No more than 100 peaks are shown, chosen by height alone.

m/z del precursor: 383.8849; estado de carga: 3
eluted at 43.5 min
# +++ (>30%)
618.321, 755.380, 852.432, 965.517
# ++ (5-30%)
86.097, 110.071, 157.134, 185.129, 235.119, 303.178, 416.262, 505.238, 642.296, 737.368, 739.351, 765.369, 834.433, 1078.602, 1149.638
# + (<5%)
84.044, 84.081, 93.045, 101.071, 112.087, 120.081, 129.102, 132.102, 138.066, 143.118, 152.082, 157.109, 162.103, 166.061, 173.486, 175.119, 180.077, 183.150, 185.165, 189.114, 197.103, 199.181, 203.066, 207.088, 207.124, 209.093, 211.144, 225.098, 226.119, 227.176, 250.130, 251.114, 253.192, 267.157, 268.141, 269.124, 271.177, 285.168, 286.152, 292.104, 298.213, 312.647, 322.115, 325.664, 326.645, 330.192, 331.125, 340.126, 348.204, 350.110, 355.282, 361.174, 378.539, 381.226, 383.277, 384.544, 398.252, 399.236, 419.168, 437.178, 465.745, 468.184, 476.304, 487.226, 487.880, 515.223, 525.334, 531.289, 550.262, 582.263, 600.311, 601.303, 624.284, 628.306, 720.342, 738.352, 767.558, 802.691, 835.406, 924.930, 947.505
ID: ALIPHSDQRL, probability 99%
Monoisotopic mass: 1148.6302 Da
Precursor error: +2.3 ppm
Matched intensity: 84%
Cleavages seen: 8 of 9
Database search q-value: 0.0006
Source protein: Transmembrane protein 106C (TMEM106C, Q9BVX2)
Location: 70-79
Measured neutral mass: 1148.633 Da
Stretches of unproven order: Q8-R9
Peaks accounted for:
y7	852.432
y8	965.517
y6	755.380
y5	618.321
y3	416.262
a2	157.134
imm(L/I)	86.097
y9	1078.602
imm(H)	110.071
int PH	235.119
precursor	1149.638
b2	185.129
y6-18	737.368
int PHSD	437.178
int PH-28	207.124
int LI-28	199.181
y8-18	947.505
int HSD	340.126
y4	531.289
int HS	225.098
y5-18	600.311
int QR	285.168
int IP-28	183.150
int IPH	348.204
y2-17	271.177
int IP	211.144
y3-18	398.252
y3-17	399.236
b3	298.213
y6-17	738.352
imm(R-17)	112.087
int HSD-18	322.115
imm(Q)	101.071
int SD	203.066
y7-17	835.406
int SDQR	487.226
int LI	227.176
int HSDQ	468.184
imm(Q-17)	84.044
int HS-28	197.103
y1	132.102
int SDQ	331.125
int HS-18	207.088

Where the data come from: Origin (species): Homo sapiens. Conditions of this sample: run type: fraction series; strain: SK-N-MC expressing HLA-A*02:01; material: cells; health: Ewing sarcoma; treatment: untreated; extract: HLA class I peptides (bb7.2 immunoprecipitation); fraction: 7. Keep in mind that nobody digested this sample with a protease before measuring it. Spectra were acquired on Orbitrap Fusion.